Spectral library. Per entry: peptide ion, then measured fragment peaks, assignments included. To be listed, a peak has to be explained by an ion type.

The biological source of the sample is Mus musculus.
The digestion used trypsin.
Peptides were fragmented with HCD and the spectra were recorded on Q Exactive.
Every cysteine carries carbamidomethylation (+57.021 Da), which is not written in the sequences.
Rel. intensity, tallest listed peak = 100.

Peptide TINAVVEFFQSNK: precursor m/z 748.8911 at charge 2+
```text
120.08;20 Imm-F
129.10;14 y1-H2O
147.11;4 y1
158.09;6 internal NA-CO
186.09;23 internal NA
187.14;100 a2
215.14;27 b2
228.13;4 internal IN
229.12;5 internal VE
285.15;14 internal NAV
311.17;4 b3-H2O
329.18;22 b3
348.19;6 y3
383.19;4 b4-NH3
400.22;18 b4
476.24;5 y4
623.32;13 y5
770.38;5 y6
899.43;18 y7
998.50;22 y8
1097.55;10 y9
1098.55;13 y9 isotope
1282.64;4 y11
```
P(correct): 0.99